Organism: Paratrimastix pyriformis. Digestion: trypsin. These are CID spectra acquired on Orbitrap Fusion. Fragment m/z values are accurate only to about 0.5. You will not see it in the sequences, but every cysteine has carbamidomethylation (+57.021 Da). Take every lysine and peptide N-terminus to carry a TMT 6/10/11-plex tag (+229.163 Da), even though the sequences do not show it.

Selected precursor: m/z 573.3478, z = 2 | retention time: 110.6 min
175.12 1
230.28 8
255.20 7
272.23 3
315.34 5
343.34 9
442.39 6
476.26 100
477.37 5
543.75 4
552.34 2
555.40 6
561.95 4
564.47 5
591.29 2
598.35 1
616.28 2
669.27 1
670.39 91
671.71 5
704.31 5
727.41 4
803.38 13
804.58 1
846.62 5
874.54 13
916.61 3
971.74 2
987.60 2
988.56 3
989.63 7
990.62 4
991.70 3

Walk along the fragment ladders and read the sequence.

The 2+ precursor ion, m/z 573.3478, has neutral mass 1144.681 Da.

Stepping through the y ions from the C-terminus, beginning from water plus a proton (19.018):
y1 175.12: +156.10 = R
y2 272.23: +97.11 = P
y4 476.26: +204.03 = maybe F + G, or G + M(+15.99); order not shown
y6 704.31: +228.05 = maybe D + L/I, or E + V, or M + P, or N + N; order not shown
y7 803.38: +99.07 = V
Whole peptide (MH+) minus the last y ion: 342.31 = L/I with the terminal +229.16

b series, read from the N-terminus, starting from a proton (1.007):
b1 343.34: +342.33 = L/I with the terminal +229.16
b2 442.39: +99.05 = V
b3 555.40: +113.01 = L/I
b4 670.39: +114.99 = D
b5 727.41: +57.02 = G
b6 874.54: +147.13 = F
From: last b ion; to: whole peptide (MH+ - H2O); difference: 253.14 = maybe P + R; order not shown

Peptide matched to the spectrum: IVLDGFPR, computed mass 1144.681 Da. The mass differences alone cannot distinguish L from I.

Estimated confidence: high, 99%
Fragment assignments: 175.12: y1 | 255.20: y2-NH3 | 272.23: y2 | 315.34: a1 | 343.34: b1 | 442.39: b2 | 476.26: y4 | 477.37: y4 13C | 555.40: b3 | 564.47: p-H2O++ | 670.39: b4 | 704.31: y6 | 727.41: b5 | 803.38: y7 | 846.62: a6 | 874.54: b6